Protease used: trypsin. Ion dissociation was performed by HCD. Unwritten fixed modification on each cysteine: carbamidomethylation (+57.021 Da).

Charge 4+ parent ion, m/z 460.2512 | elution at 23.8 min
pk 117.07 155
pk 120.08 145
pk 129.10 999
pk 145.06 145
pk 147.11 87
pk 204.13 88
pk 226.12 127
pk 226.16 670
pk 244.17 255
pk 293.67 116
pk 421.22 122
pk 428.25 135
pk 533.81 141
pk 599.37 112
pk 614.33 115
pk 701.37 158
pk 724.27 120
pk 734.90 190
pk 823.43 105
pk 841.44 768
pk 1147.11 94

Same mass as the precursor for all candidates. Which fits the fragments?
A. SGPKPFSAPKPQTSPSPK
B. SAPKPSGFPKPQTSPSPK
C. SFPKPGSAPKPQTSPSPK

SGPKPFSAPKPQTSPSPK, choice A. In terms of matched b and y ions, the counts are 10 for A, 6 for B and 8 for C.

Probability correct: 0.99
Peaks accounted for:
mz,ion
117.07,a2
120.08,imm. F
129.10,y1-H2O
145.06,b2
147.11,y1
226.16,y2-H2O
244.17,y2
421.22,y8++
428.25,y4
533.81,y10++
614.33,b6
701.37,b7
734.90,y14++
823.43,y8-H2O
841.44,y8